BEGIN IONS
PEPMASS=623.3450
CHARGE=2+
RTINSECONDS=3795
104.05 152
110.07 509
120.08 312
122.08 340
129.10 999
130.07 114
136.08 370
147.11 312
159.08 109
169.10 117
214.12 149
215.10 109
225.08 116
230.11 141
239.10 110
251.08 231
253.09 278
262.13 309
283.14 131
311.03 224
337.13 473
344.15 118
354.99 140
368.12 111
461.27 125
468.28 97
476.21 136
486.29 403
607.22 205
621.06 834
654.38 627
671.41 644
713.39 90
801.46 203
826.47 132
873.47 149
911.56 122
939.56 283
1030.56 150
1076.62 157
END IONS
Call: VDFNVPIKEGK
P(correct): 0.99
Chemical formula: C57H92N14O17 | Calculated mass: 1244.6765 Da | Error: -0.8 ppm | Share of listed intensity explained: 34% | Cleavages seen: 5 of 10 | Order not shown by the fragments: V1-D2, F3-N4, P6-I7, K8-G10
What each peak is:
* 147.11 = y1
* 461.27 = y4
* 671.41 = y6
* 215.10 = b2
* 476.21 = b4
* 129.10 = y1-H2O
* 654.38 = y6-NH3
* 344.15 = b3-H2O
* 468.28 = int. PIKE
* 120.08 = immonium F

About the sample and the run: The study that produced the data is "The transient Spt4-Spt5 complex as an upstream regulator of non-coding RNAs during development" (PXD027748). Sampled organism(s): Paramecium tetraurelia. Sample details: material: whole-cell extract; time: beginning of sexual cycle (meiosis); medium: WGP medium, then starved; extract: anti-FLAG immunoprecipitate. Peptides were generated by digestion with trypsin. Note that the instrument was Q Exactive.